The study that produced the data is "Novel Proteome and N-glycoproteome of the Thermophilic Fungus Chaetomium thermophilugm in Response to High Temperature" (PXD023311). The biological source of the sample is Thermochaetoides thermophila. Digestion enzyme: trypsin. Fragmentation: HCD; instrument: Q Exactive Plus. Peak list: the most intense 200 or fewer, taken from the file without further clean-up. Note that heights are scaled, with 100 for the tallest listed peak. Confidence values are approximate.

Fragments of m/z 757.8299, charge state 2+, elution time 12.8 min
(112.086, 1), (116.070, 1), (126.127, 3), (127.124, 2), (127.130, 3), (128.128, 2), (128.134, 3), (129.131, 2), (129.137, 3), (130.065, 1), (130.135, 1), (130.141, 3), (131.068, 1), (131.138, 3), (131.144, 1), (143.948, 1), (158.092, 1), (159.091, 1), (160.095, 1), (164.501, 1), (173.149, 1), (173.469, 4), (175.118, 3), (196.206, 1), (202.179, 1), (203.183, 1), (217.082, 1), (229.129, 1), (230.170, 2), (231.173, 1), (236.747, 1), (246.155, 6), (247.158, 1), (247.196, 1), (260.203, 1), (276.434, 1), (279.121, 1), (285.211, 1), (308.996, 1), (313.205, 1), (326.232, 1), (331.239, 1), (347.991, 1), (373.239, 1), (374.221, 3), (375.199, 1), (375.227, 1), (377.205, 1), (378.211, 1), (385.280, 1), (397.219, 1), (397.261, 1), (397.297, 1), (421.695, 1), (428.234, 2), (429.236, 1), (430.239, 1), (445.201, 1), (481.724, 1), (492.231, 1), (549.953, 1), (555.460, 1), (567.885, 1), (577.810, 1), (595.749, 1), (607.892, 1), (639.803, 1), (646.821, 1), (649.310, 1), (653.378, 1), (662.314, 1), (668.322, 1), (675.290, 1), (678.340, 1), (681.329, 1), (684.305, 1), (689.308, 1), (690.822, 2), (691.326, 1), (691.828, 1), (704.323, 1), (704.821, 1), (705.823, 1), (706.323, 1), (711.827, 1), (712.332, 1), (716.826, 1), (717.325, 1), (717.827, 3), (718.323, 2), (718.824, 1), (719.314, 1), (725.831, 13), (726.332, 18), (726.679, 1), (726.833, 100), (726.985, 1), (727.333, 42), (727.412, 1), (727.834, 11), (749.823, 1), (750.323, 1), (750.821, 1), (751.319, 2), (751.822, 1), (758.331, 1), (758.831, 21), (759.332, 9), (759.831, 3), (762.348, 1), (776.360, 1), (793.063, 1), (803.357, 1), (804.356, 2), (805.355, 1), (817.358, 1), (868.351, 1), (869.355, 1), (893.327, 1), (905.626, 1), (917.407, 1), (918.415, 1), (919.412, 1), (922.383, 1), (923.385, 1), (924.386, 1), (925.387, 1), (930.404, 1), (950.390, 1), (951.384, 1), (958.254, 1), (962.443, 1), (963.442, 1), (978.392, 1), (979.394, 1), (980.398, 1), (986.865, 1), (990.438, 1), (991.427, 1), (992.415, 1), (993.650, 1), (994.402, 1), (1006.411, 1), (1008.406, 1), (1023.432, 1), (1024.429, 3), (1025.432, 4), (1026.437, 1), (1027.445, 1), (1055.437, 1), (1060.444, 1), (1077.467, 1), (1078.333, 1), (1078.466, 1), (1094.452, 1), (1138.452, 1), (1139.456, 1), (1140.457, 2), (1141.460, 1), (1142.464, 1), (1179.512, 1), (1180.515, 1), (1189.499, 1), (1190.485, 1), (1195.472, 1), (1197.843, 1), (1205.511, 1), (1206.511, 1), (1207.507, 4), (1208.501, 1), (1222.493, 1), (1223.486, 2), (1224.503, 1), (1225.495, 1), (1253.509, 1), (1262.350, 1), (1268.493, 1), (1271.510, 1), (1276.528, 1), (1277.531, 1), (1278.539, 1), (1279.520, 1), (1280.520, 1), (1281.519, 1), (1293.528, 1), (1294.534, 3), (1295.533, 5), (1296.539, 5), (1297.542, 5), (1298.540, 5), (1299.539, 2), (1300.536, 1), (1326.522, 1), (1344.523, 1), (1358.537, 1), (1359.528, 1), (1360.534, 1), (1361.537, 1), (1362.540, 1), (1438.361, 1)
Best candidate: (tmt)-M(ox)DTC(cam)NWSEAR
Confidence: 0.90
Not ruled out: -
Mods: a TMT 6/10/11-plex tag on the N-terminus, oxidation on M1 and carbamidomethylation on C4
Theoretical neutral mass: 1513.6493 Da
Error: -2.6 ppm
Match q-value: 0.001
From protein: Elongation factor 1-alpha (CTHT_0012210, G0S136)
Position in protein: 156-165
Neutral mass: 1513.645 Da
Peak identities: 726.332 parent-64(2+) 13C, 725.831 parent-64(2+), 246.155 y2, 127.130 reporter ion, 175.118 y1, 129.137 reporter ion, 131.138 reporter ion, 126.127 reporter ion, 130.141 reporter ion, 128.134 reporter ion, 428.234 b2-64, 127.124 reporter ion, 230.170 intact tag, 128.128 reporter ion, 1140.457 b7, 129.131 reporter ion, 1023.432 y8, 159.091 imm W, 803.357 b5-64, 229.129 y2-17, 429.236 b2-64 13C, 158.092 y1-17, 1141.460 b7 13C, 231.173 intact tag 13C, 1205.511 b8-64, 922.383 y7, 247.158 y2 13C, 689.308 b4-64, 430.239 b2-64 13C2, 1138.452 y9, 1006.411 y8-17, 131.144 reporter ion, 377.205 b1, 492.231 b2, 375.199 y3, 762.348 y6, 445.201 y4-17, 160.095 imm W 13C, 1142.464 b7 13C2, 112.086 imm R-17, 130.135 reporter ion